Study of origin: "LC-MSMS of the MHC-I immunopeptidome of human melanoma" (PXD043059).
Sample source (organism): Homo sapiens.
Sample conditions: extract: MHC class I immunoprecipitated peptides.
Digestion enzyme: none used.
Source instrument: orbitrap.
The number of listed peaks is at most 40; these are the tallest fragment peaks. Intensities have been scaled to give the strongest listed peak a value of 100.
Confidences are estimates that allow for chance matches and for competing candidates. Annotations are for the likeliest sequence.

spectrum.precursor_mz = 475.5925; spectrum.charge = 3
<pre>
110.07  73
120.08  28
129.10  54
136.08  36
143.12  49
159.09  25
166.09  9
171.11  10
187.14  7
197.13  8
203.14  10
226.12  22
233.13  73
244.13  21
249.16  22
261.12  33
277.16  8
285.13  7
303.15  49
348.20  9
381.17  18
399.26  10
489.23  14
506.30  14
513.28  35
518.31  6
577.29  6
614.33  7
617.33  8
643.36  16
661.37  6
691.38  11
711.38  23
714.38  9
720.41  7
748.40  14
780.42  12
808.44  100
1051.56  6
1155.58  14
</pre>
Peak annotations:
110.07	immonium H
120.08	immonium F
136.08	immonium Y
166.09	y1
233.13	a2
244.13	int(DK)
249.16	int(YL-CO)
261.12	b2
277.16	int(YL)
285.13	y2-H2O
303.15	y2
348.20	int(PLH)
489.23	b4
506.30	int(PPTPL)
513.28	y4
614.33	y5
617.33	b5
643.36	int(PPTPLH)
711.38	y6
714.38	b6
808.44	y7
1051.56	y9
Ranked matches:
- PYLDKPPTPLHF (confidence 99%)
Bond coverage: 9 of 11
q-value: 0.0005
Organism: Homo sapiens